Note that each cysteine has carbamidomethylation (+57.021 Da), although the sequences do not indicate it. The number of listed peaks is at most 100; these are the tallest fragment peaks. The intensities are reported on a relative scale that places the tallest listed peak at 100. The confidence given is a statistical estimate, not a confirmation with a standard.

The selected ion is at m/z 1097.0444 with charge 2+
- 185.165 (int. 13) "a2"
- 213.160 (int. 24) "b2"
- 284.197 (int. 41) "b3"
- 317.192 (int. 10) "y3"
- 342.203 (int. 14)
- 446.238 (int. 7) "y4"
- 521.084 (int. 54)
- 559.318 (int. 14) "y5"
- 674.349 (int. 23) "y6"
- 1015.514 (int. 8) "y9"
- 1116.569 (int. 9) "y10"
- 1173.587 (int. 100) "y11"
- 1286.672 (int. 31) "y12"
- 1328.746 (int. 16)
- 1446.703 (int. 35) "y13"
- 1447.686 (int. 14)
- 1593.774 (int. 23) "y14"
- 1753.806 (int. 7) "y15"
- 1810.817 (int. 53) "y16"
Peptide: LVAVGCFCIGTNQVDLEAAR
ID confidence: 99%
Modifications: only the fixed ones; Molecular formula: C93H153N27O30S2; Theoretical neutral mass: 2192.0718 Da; Share of listed intensity explained: 80%; Protein match: D-3-phosphoglycerate dehydrogenase (serA, Q88CM5); Species: Pseudomonas putida; Observed mass: 2192.074 Da; Order not fixed by the main ion series: L1-V2, N12-V14, A18-R20

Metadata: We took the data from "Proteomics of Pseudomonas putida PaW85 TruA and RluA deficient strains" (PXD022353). Sample from Pseudomonas putida KT2440. Experimental condition: strain: PaW85 (KT2440 isogenic); material: whole cells; genotype: truA deletion; medium: M9 glucose + casamino acids; time: mid-log phase. Proteins were cut into peptides with trypsin. Mass spectrometer: LTQ Orbitrap XL.